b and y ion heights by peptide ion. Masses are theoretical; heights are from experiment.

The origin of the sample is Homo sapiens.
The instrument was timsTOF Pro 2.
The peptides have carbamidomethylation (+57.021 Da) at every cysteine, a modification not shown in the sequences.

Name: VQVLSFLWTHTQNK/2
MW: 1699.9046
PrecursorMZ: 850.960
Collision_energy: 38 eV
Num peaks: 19
228.134 96 b2
261.156 90 y2
327.203 82 b3
389.214 60 y3
440.287 63 b4
490.262 92 y4
527.319 72 b5
627.321 94 y5
674.387 93 b6
728.369 100 y6
787.471 71 b7
914.448 100 y7
973.551 54 b8
1027.532 66 y8
1174.600 81 y9
1211.657 40 b10
1261.632 44 y10
1312.705 78 b11
1374.716 69 y11

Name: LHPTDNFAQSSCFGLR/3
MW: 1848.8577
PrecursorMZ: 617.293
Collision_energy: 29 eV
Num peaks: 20
339.664 37 b6^2
345.224 31 y3
492.293 18 y4
512.746 53 b9^2
513.245 27 y9^2
556.262 25 b10^2
564.278 42 b5
599.778 26 b11^2
652.324 35 y5
678.321 33 b6
739.356 30 y6
800.365 43 y14^2
825.389 27 b7
826.388 100 y7
896.426 34 b8
954.446 10 y8
1024.485 28 b9
1025.483 20 y9
1111.517 23 b10
1286.595 16 y11

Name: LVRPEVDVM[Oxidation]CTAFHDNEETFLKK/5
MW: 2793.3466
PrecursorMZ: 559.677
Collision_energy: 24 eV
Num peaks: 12
454.764 100 b8^2
535.360 75 y4
562.285 95 y9^2
595.356 59 b5
636.408 91 y5
694.425 81 b6
739.867 15 y12^2
765.451 31 y6
809.452 88 b7
908.520 45 b8
943.924 75 y15^2
1055.555 36 b9

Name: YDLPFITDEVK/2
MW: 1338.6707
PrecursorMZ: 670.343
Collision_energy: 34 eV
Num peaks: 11
279.098 36 b2
375.224 53 y3
392.182 87 b3
591.298 33 y5
636.303 43 b5
704.383 29 y6
851.451 55 y7
948.504 100 y8
965.461 23 b8
1061.588 15 y9
1176.615 38 y10

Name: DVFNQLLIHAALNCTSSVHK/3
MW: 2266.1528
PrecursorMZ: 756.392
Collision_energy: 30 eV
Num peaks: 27
362.171 17 b3
466.716 73 y8^2
476.214 50 b4
558.777 63 y10^2
576.314 9 b10^2
604.273 49 b5
611.833 97 b11^2
658.352 38 y6
662.825 50 y12^2
668.375 43 b12^2
717.357 26 b6
719.367 63 y13^2
725.396 59 b13^2
775.909 100 y14^2
818.383 90 y7
832.451 74 y15^2
896.480 65 y16^2
899.451 52 b16^2
932.425 66 y8
943.525 36 b8
953.502 40 y17^2
1027.036 83 y18^2
1045.510 83 y9
1116.547 28 y10
1151.621 69 b10
1187.584 27 y11
1449.785 37 b13

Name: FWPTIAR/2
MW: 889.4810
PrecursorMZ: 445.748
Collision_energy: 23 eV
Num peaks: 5
334.155 27 b2
359.240 37 y3
460.288 25 y4
557.341 100 y5
743.420 23 y6

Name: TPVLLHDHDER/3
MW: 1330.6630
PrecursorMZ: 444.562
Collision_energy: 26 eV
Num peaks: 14
304.162 86 y2
404.670 58 y6^2
419.188 80 y3
461.212 87 y7^2
514.762 33 b9^2
517.754 68 y8^2
556.247 93 y4
567.289 57 y9^2
615.815 45 y10^2
671.274 70 y5
808.333 100 y6
921.417 65 y7
1034.501 43 y8
1133.570 40 y9